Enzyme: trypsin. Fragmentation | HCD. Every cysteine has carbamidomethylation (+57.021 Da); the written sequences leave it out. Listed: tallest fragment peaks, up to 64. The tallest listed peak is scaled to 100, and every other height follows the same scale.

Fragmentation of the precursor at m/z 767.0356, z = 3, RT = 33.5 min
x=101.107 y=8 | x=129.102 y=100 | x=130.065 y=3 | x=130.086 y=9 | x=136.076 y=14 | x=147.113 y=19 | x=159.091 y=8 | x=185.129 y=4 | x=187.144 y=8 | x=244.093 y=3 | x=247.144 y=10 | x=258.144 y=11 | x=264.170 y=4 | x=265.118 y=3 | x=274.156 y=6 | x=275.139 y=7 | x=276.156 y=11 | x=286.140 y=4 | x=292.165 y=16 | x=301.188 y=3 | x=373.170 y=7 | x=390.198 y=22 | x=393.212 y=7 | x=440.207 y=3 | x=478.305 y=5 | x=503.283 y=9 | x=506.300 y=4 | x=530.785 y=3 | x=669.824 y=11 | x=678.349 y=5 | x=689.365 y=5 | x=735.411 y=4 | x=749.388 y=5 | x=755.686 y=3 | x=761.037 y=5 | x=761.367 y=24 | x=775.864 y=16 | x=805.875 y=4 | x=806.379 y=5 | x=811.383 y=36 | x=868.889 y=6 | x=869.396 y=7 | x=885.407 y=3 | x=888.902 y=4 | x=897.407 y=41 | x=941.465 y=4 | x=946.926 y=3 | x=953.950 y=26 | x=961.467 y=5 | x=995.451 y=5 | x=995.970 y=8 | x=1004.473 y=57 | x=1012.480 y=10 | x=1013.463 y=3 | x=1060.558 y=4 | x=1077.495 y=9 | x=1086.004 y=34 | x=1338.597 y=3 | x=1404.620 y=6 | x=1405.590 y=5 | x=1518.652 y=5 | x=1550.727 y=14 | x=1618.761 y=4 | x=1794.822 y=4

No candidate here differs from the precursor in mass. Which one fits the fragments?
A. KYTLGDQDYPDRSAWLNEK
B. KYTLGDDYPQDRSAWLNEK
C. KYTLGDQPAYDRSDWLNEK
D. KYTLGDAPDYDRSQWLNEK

D fits best. Counting the matched b and y ions gives 17 for A, 17 for B, 17 for C and 24 for D.

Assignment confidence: 99%
Identified fragments: 101.107 a1; 129.102 y1-H2O; 130.086 y1-NH3; 136.076 immonium Y; 147.113 y1; 159.091 immonium W; 244.093 internal NE; 258.144 y2-H2O; 264.170 a2; 265.118 internal YT; 274.156 b2-H2O; 275.139 b2-NH3; 276.156 y2; 286.140 internal LGD; 292.165 b2; 373.170 y3-NH3; 390.198 y3; 393.212 b3; 478.305 a4; 503.283 y4; 506.300 b4; 530.785 y8^2+; 669.824 y10^2+; 678.349 b6; 689.365 y5; 749.388 b7; 761.037 prec-H2O^3+; 761.367 prec-NH3^3+; 775.864 y12^2+; 805.875 b14^2+; 806.379 b14^2+ isotope; 811.383 y13^2+; 868.889 y14^2+; 869.396 y14^2+ isotope; 888.902 y15-NH3^2+; 897.407 y15^2+; 953.950 y16^2+; 961.467 b9; 995.970 y17-NH3^2+; 1004.473 y17^2+; 1012.480 b17^2+; 1060.558 y8; 1077.495 y18-NH3^2+; 1086.004 y18^2+; 1550.727 y12